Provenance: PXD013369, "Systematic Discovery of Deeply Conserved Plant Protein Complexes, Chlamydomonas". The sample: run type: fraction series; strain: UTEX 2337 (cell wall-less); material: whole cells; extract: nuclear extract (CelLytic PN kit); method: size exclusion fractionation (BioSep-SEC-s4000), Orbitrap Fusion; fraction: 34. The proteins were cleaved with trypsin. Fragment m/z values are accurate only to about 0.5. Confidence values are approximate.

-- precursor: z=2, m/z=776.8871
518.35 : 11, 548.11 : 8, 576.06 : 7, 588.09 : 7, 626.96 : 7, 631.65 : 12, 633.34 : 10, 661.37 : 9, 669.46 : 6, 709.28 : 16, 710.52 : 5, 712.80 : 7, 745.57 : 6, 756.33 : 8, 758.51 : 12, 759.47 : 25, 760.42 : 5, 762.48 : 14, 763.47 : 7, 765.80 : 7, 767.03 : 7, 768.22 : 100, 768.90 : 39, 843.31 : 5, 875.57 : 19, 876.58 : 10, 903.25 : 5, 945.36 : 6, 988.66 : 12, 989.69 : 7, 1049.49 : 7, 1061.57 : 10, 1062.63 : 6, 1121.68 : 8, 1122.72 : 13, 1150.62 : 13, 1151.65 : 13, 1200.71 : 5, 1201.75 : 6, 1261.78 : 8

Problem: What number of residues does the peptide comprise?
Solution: It contains 12 residues.

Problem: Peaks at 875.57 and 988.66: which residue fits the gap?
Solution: Delta = 113.09; match: leucine or isoleucine (L/I) (residue mass 113.08).

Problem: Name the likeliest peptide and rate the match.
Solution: QYSWLLEDTKNR [99%]

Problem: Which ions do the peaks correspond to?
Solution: 518.35 y4+; 633.34 y5+; 762.48 y6+; 875.57 y7+; 988.66 y8+; 588.09 y9++; 1261.78 y10+; 631.65 y10++; 661.37 b5-NH3+; 768.22 prec-H2O++; 876.58 y7+ iso1; 989.69 y8+ iso1

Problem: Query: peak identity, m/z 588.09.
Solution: The ion at m/z 588.09 is y9++, corresponding to the last 9 residues (WLLEDTKNR), charge 2+.

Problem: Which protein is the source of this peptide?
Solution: Glucose-1-phosphate adenylyltransferase (CHLRE_13g567950v5, A0A2K3CZF3), residues 185 to 196.